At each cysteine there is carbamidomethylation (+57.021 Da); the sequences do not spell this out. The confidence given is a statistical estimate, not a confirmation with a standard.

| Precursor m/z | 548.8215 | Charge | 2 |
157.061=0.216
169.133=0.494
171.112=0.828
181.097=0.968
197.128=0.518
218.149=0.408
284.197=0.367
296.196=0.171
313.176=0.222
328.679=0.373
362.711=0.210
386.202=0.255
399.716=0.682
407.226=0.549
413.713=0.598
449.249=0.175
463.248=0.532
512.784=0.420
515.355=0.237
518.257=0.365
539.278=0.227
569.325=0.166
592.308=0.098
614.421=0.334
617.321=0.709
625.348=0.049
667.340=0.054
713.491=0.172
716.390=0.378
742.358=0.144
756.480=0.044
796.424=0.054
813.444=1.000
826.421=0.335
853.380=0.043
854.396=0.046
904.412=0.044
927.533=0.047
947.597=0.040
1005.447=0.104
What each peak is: 171.112 (b2), 284.197 (b3), 296.196 (internal PVV), 386.202 (y3-NH3), 407.226 (y7 2+), 518.257 (y4), 539.278 (internal PVVDQ), 617.321 (y5), 667.340 (internal PVVDQQ), 716.390 (y6), 796.424 (y7-NH3), 813.444 (y7)
Possible sequences:
- VALPVVDQQK [99%]
Modifications: none | Chemical formula: C49H85N13O15 | Precursor mass error: -0.3 ppm | Matched intensity: 39% | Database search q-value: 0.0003

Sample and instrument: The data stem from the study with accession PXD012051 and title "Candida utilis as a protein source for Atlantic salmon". Material from Salmo salar was analysed. Plasma diluted to 40 µg protein, in-solution trypsin digestion, ZipTip C18 cleanup; nanoLC on 50 cm Acclaim PepMap C18 coupled to Q Exactive, DDA top-10 HCD, label-free MS1 quantification with MaxQuant. Experimental condition: material: blood plasma. Enzyme used for proteolysis: trypsin. The instrument in this experiment was Q Exactive.